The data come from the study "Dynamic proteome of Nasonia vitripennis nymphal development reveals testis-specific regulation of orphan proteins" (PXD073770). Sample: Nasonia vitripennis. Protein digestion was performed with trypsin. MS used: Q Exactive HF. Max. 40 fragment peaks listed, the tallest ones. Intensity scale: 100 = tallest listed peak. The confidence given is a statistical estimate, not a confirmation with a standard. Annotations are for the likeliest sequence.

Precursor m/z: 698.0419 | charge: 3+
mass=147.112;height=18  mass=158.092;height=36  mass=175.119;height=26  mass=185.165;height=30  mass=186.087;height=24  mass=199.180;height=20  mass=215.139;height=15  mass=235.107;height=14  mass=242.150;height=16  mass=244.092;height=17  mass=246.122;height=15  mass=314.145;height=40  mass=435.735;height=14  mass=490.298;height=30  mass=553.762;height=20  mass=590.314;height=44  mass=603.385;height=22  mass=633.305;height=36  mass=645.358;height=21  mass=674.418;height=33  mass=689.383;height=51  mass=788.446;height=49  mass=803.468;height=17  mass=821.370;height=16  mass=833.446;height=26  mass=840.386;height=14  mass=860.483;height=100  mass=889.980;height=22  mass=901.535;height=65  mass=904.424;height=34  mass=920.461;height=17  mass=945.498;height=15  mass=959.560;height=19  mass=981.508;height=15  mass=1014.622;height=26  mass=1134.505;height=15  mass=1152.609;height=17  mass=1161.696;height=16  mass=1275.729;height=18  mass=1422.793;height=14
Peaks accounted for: y1 147.112; y5 590.314; y6 689.383; y7 788.446; y8 901.535; y9 1014.622; y10 1161.696; y11 1275.729; y12 1422.793; y14^2+ 833.446; y15^2+ 889.980; b2 186.087; b3 314.145; y16-NH3^2+ 945.498; a2 158.092; int(QL) 242.150; int(DQ) 244.092
Plausible peptides:
1. NAQLDQFNFILVVGEKEK	0.99
Modifications: none
Formula: C95H150N24O29
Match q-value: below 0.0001
Observed mass: 2091.104 Da